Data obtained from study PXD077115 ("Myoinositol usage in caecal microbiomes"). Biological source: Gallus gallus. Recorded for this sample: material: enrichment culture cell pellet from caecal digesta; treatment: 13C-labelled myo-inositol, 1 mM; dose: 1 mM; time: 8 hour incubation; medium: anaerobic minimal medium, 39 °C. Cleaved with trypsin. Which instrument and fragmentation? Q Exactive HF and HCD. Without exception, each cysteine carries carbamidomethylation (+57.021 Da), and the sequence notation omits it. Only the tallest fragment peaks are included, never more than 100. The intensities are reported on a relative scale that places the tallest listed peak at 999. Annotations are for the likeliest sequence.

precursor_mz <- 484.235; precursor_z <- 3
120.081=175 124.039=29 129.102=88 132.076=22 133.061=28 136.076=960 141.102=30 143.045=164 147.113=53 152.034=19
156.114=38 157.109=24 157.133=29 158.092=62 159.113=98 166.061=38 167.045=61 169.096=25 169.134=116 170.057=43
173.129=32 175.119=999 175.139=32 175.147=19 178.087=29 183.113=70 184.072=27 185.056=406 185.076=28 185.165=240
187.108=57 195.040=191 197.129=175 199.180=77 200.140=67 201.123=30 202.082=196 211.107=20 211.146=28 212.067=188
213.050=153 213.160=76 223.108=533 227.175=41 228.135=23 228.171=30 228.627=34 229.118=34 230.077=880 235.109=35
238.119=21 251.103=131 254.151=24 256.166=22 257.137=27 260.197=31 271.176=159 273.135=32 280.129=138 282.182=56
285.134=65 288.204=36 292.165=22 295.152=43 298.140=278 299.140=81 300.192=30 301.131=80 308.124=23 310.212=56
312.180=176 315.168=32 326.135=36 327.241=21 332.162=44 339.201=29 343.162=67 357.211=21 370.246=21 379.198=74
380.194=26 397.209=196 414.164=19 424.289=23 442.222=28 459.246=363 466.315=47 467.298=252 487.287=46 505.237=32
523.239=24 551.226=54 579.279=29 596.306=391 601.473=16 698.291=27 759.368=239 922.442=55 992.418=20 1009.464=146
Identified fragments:
175.119	y1 +R
312.180	y2 +H
459.246	y3 +F
596.306	y4 +H
759.368	y5 +Y
1009.464	y7 +SY
505.237	y7++
230.077	b2 +DN
343.162	b3 +L
157.109	y1-H2O
158.092	y1-NH3
295.152	y2-NH3
579.279	y4-NH3
212.067	b2-H2O
213.050	b2-NH3
326.135	b3-NH3
202.082	a2
315.168	a3
159.113	internal VS-CO
169.096	internal VS-H2O
185.165	internal LV-CO
187.108	internal VS
200.140	internal NL-CO
213.160	internal LV
223.108	internal SY-CO
228.135	internal NL
251.103	internal SY
273.135	internal YH-CO
282.182	internal LVS-H2O
285.134	internal HF
300.192	internal LVS
301.131	internal YH
414.164	internal SYY
551.226	internal SYYH
120.081	immonium F
136.076	immonium Y
Best match: DNLVSYYHFHR
Estimated confidence: 99%
Modified residues: none
Elemental formula: C67H91N19O18
Monoisotopic mass: 1449.6789 Da
Bonds covered: 8 of 10
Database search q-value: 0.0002
Protein match: Sulfotransferase (SULT1C, Q90WR6)
Residues: 146-156
Protein's organism: Gallus gallus
Neutral mass: 1449.683 Da